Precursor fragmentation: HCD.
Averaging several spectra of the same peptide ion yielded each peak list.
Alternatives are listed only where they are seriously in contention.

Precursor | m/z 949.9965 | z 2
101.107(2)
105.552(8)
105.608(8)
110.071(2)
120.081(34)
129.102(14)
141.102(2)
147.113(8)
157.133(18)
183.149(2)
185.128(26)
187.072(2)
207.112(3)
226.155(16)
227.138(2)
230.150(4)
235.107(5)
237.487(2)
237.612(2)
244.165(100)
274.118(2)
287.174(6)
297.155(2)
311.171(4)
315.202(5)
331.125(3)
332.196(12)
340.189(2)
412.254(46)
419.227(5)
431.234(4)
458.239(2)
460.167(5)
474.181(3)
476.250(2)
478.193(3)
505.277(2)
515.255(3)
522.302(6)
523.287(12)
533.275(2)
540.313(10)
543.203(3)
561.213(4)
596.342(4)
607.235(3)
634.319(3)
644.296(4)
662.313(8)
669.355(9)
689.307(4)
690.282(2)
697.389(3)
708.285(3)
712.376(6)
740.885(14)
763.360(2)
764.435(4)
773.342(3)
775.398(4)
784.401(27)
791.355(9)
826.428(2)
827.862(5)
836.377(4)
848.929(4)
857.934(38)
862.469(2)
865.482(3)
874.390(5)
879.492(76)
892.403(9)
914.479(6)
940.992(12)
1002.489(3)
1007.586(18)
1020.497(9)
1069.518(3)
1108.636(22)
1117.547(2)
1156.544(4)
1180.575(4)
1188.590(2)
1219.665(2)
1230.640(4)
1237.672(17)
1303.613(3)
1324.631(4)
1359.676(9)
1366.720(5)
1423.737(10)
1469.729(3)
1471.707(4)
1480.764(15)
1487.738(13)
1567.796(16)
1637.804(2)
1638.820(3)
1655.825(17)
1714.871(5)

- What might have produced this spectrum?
  ALFSGGEETKPA[Trimethyl]EQPAPK, 0.99

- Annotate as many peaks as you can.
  {"147.113": "y1", "244.165": "y2", "315.202": "y3", "412.254": "y4", "540.313": "y5", "669.355": "y6", "879.492": "y8", "1007.586": "y9", "1108.636": "y10", "1237.672": "y11", "1366.720": "y12", "1423.737": "y13", "712.376": "y13(2+)", "1480.764": "y14", "740.885": "y14(2+)", "1567.796": "y15", "784.401": "y15(2+)", "1714.871": "y16", "857.934": "y16(2+)", "914.479": "y17(2+)", "185.128": "b2", "332.196": "b3", "419.227": "b4", "476.250": "b5", "533.275": "b6", "662.313": "b7", "791.355": "b8", "892.403": "b9", "1020.497": "b10", "1117.547": "b11", "1230.640": "b12", "1359.676": "b13", "1487.738": "b14", "1655.825": "b16", "129.102": "y1-H2O", "226.155": "y2-H2O", "227.138": "y2-NH3", "523.287": "y5-NH3", "764.435": "y7-H2O", "862.469": "y8-NH3", "1219.665": "y11-H2O", "775.398": "y15-H2O(2+)", "848.929": "y16-H2O(2+)", "458.239": "b5-H2O", "515.255": "b6-H2O", "773.342": "b8-H2O", "874.390": "b9-H2O", "1002.489": "b10-H2O", "1469.729": "b14-H2O", "1637.804": "b16-H2O", "157.133": "a2", "505.277": "a6", "634.319": "a7", "763.360": "a8", "940.992": "p-H2O(2+)", "187.072": "internal GE", "207.112": "internal FS-CO", "230.150": "internal TK", "235.107": "internal FS", "297.155": "internal QPA", "331.125": "internal SGGE", "340.189": "internal PA[Trimethyl]E", "101.107": "imm. K", "120.081": "imm. F", "1638.820": "b16-H2O iso1"}

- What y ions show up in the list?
  y1, y2, y3, y4, y5, y6, y8, y9, y10, y11, y12, y13, y14, y15, y16 and y17.

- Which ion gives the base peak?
  The peak at m/z 244.165 is the ion y2, which here means the last 2 residues (PK), charge 1+.

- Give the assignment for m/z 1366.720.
  The ion y12 gives the peak at m/z 1366.720; it corresponds to the last 12 residues (EETKPAEQPAPK), charge 1+.

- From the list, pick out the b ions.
  b2, b3, b4, b5, b6, b7, b8, b9, b10, b11, b12, b13, b14 and b16.